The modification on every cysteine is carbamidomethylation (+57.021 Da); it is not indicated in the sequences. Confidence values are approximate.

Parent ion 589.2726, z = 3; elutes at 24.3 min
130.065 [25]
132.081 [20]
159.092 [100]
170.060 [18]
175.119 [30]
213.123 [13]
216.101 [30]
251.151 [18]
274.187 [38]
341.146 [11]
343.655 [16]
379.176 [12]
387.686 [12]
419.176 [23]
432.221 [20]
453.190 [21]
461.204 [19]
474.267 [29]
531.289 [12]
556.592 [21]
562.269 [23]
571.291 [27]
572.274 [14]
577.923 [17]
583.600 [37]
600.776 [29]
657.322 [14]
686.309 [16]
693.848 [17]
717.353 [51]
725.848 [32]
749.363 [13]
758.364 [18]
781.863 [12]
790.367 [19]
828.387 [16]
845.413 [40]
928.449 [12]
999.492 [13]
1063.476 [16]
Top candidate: WEHLHAM[+15.9949]QEGVQER, near certain, 99%
Modified residues: oxidation on M7 | Elemental formula: C75H112N24O24S | Monoisotopic mass: 1764.8002 Da | Precursor error: -2.4 ppm | Intensity explained: 61% | From protein: chitinase (AO090020000207, Q2U4T9) | Position in protein: 417-430 | Protein's organism: Aspergillus oryzae | Neutral mass: 1764.796 Da
Peak identities: imm. W = 159.092, y1 = 175.119, int HL = 251.151, b6^2+ = 387.686, y3 = 432.221, b3 = 453.190, b7^2+ = 461.204, y4 = 531.289, y5-17 = 571.291, precursor-17^3+ = 583.600, y10^2+ = 600.776, y11^2+ = 657.322, y12-64^2+ = 693.848, y6 = 717.353, y12^2+ = 725.848, y13-17^2+ = 781.863, y13^2+ = 790.367, y7-17 = 828.387, y7 = 845.413, y8-64 = 928.449, y9-64 = 999.492, y9 = 1063.476

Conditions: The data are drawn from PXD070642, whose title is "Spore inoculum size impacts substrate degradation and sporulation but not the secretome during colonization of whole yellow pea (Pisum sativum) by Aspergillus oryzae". The study covers Lathyrus oleraceus and Aspergillus oryzae RIB40. Recorded for this sample: material: aqueous extract of colonized pea; time: 7 days; medium: whole yellow pea (solid-state fermentation). Peptides were produced with trypsin as the protease. The mass spectrometer used for acquisition was Orbitrap Exploris 480.